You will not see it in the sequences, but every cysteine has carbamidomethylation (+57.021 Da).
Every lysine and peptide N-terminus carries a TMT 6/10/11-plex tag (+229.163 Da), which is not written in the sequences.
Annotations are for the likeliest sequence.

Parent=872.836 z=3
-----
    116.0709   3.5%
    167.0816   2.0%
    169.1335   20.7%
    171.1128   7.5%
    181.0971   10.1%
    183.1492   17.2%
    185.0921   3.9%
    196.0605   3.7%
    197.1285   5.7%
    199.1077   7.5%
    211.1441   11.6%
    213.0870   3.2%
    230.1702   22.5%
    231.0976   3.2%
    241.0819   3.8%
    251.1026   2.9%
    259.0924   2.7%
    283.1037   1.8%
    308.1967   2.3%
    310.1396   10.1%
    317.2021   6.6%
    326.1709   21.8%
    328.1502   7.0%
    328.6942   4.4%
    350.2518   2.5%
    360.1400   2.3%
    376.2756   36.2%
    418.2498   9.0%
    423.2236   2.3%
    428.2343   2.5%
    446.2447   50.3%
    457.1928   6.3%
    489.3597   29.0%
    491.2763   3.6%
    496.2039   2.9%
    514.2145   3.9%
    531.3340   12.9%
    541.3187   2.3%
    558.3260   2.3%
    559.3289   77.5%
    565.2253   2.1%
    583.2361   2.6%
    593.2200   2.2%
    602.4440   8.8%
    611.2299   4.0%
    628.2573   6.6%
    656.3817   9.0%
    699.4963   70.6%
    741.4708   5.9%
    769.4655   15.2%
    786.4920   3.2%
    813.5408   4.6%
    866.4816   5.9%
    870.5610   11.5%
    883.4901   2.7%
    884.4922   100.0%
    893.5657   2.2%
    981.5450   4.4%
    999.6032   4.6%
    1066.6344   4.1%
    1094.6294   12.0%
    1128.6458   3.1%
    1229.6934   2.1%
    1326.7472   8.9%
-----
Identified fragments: y1 (376.2756); y2 (489.3597); y3 (602.4440); y4 (699.4963); y4++ (350.2518); y5 (813.5408); y6 (870.5610); y7 (999.6032); y8 (1128.6458); y9 (1229.6934); y10 (1326.7472); b1 (317.2021); b2 (446.2447); b3 (559.3289); b4 (656.3817); b5 (769.4655); b6 (884.4922); b7 (981.5450); b8 (1094.6294); b2-H2O (428.2343); b3-H2O (541.3187); b6-H2O (866.4816); a2 (418.2498); a3 (531.3340); a5 (741.4708); a8 (1066.6344); int. PV-CO (169.1335); int. PT-CO (171.1128); int. PT-H2O (181.0971); int. LP-CO (183.1492); int. DP-CO (185.0921); int. PV (197.1285); int. PT (199.1077); int. LP (211.1441); int. DP (213.0870); int. TE (231.0976); int. EE-H2O (241.0819); int. EE (259.0924); int. PLP (308.1967); int. PTE-H2O (310.1396); int. PLD (326.1709); int. PTE (328.1502); int. TEE (360.1400); int. PLDP (423.2236); int. PTEE (457.1928); int. PTEEG (514.2145); int. PTEEGN (628.2573); intact tag (230.1702)
Proposed sequence: SELPLDPLPVPTEEGNPLLK
Assignment confidence: 99%
Theoretical neutral mass: 2615.4828 Da; Matched intensity: 94%; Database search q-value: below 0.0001; From protein: Neutral amino acid transporter B(0) (SLC1A5, Q15758); Neutral mass: 2615.486 Da; Residues whose order the peaks leave open: P9-V10

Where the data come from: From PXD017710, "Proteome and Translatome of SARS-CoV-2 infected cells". Species of origin: Homo sapiens. Conditions of this sample: run type: fraction series; material: cells; fraction: 4. Enzymatic digestion was performed using trypsin. Mass spectrometer Q Exactive HF, fragmentation HCD.